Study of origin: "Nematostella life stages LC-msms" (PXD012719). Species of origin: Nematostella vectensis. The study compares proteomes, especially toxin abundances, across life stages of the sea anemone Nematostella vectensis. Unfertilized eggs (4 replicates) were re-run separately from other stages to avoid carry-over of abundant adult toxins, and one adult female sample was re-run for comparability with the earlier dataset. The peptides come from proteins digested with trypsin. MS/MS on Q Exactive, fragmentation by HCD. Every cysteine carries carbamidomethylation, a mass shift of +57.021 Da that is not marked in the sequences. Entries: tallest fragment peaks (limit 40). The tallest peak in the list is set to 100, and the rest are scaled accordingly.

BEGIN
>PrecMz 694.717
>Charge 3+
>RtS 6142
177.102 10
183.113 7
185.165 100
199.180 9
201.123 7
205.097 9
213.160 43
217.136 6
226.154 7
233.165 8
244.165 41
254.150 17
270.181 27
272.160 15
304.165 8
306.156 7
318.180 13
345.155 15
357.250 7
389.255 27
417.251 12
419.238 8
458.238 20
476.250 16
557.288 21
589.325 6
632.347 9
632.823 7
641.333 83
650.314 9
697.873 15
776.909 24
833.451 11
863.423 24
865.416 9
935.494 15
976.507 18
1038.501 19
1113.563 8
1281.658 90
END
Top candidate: LVGFISAIPAHINVYNEPK (confidence 99%)
Intensity explained: 86%
From protein: Glycylpeptide N-tetradecanoyltransferase (NEMVEDRAFT_v1g172911, A7SPM6)
Organism: Nematostella vectensis
Precursor neutral mass: 2081.129 Da
Stretches of unproven order: L1-V2, S6-A7, P9-A10, N13-V14, Y15-E17, P18-K19
Fragment ions: int GF-CO = 177.102, int IS-H2O = 183.113, a2 = 185.165, int IS = 201.123, int GF = 205.097, b2 = 213.160, y2-H2O = 226.154, y2 = 244.165, int ISA-H2O = 254.150, b3 = 270.181, int ISA = 272.160, int VGF = 304.165, int PAH = 306.156, int GFI = 318.180, a4 = 389.255, b4 = 417.251, int IPAH = 419.238, y9++ = 557.288, int PAHINV = 632.347, y11-NH3++ = 632.823, y11++ = 641.333, y5 = 650.314, y12++ = 697.873, y14++ = 776.909, y15++ = 833.451, y7 = 863.423, y17++ = 935.494, y8 = 976.507, y9 = 1113.563, y11 = 1281.658